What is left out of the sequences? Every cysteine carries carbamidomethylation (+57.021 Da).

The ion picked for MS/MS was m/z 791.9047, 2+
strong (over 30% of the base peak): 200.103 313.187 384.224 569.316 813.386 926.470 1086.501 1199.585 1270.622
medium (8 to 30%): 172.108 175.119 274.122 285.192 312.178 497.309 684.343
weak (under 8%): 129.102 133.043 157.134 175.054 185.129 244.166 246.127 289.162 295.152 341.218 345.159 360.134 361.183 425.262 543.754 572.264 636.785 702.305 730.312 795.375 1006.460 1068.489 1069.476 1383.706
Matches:
1) [+43.0058]-GVIALCIEDGSIHR, very high
Mods: carbamylation on the N-terminus
Formula: C66H111N21O22S
Calculated monoisotopic mass: 1581.7933 Da
Explained intensity: 92%
Backbone bonds with an ion: 11 of 13
Measured neutral mass: 1581.795 Da
Order taken from the database: G1-V2, G10-S11
Peaks accounted for: 133.043 (imm C(cam)) | 157.134 (internal-IA-CO) | 172.108 (a2) | 175.119 (y1) | 185.129 (internal-IA) | 200.103 (b2) | 246.127 (internal-LC-CO) | 274.122 (internal-LC) | 285.192 (a3) | 295.152 (y2-NH3) | 312.178 (y2) | 313.187 (b3) | 345.159 (internal-ALC) | 384.224 (b4) | 425.262 (y3) | 497.309 (b5) | 543.754 (y9^2+) | 569.316 (y5) | 684.343 (y6) | 795.375 (y7-H2O) | 813.386 (y7) | 926.470 (y8) | 1068.489 (y9-H2O) | 1069.476 (y9-NH3) | 1086.501 (y9) | 1199.585 (y10) | 1270.622 (y11) | 1383.706 (y12)

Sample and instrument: The sample material stems from Homo sapiens. Sample details: clinical group: histologically normal; time: adult; material: CD4+ T cells; extract: basic reversed-phase peptide fractionation; method: basic reversed-phase fractionation, LTQ Orbitrap Elite; fraction: 11. The protease here was trypsin. Ion dissociation was performed by HCD.